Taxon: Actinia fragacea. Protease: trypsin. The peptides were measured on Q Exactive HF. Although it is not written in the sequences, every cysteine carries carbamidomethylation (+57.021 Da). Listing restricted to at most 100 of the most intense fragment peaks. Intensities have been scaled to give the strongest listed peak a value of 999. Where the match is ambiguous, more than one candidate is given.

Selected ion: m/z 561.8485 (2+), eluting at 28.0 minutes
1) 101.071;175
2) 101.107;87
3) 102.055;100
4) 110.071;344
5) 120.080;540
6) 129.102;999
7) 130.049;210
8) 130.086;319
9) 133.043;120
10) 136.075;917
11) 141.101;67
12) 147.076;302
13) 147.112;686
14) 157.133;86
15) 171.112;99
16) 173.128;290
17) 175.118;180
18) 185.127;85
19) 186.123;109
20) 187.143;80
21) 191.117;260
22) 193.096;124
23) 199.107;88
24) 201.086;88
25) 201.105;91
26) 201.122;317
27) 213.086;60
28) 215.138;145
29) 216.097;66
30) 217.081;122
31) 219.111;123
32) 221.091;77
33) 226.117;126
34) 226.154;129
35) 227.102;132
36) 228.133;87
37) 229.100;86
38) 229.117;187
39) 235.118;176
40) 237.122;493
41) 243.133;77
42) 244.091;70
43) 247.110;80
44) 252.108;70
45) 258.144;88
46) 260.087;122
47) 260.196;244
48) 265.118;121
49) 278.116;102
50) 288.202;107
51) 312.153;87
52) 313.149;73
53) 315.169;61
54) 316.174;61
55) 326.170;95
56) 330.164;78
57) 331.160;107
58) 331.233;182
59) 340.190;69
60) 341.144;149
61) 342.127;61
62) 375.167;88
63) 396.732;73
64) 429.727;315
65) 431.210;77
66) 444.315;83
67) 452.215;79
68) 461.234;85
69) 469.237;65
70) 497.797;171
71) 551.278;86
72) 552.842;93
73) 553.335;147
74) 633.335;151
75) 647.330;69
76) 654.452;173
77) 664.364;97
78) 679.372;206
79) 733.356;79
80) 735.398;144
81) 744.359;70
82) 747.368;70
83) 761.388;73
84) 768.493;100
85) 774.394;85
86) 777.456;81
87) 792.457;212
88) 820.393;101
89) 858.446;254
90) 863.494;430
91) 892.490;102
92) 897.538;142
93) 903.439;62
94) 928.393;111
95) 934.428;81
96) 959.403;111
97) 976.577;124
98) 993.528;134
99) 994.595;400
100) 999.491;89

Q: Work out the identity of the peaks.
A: 129.102: y1-H2O | 147.112: y1 | 863.494: b8 | 994.595: y9 | 130.086: y1-NH3 | 260.196: y2 | 792.457: b7 | 679.372: b6 | 331.233: y3 | 654.452: y6 | 497.797: y9^2+ | 341.144: internal PEN | 553.335: precursor-NH3^2+ | 897.538: y8 | 226.154: b2 | 976.577: b9 | 102.055: imm. E | 768.493: y7 | 664.364: internal PENPLI | 552.842: precursor-H2O^2+ | 101.107: a1 | 551.278: internal PENPL | 444.315: y4 | 452.215: b4-NH3 | 396.732: b7^2+ | 340.190: b6^2+ | 469.237: b4

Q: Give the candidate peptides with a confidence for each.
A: KPENPLIAIK (99%)

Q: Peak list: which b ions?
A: b2, b4, b6, b7, b8 and b9.

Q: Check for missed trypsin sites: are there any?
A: Zero missed sites.

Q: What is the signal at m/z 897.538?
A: The ion observed at m/z 897.538 is y8. It represents the last 8 residues (ENPLIAIK), charge 1+.